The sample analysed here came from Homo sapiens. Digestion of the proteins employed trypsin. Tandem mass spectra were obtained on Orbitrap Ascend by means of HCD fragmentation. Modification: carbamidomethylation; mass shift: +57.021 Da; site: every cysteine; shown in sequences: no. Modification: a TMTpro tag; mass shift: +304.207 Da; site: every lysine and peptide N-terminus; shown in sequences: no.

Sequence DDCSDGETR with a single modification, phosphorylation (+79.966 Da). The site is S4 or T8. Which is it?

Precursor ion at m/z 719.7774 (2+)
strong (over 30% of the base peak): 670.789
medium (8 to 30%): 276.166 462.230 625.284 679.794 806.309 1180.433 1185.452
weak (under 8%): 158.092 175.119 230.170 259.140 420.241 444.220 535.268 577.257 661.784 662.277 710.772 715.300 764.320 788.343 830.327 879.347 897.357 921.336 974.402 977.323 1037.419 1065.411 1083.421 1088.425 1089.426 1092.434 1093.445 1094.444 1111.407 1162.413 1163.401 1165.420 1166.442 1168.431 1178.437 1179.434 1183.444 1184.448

Ion evidence (y2 at 276.166, y4 at 462.230 and y5 at 577.257) fits S4, not T8. The modification is on S4: DDCS[Phospho]DGETR.

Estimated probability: 99%
Marked peaks:
158.092 y1-NH3
175.119 y1
259.140 y2-NH3
276.166 y2
420.241 b1
444.220 y4-H2O
462.230 y4
535.268 b2
577.257 y5
670.789 precursor-H3PO4 2+
710.772 precursor-H2O 2+
764.320 b4-H3PO4
806.309 y7-H3PO4
879.347 b5-H3PO4
921.336 y8-H3PO4
977.323 b5
1065.411 b7-H3PO4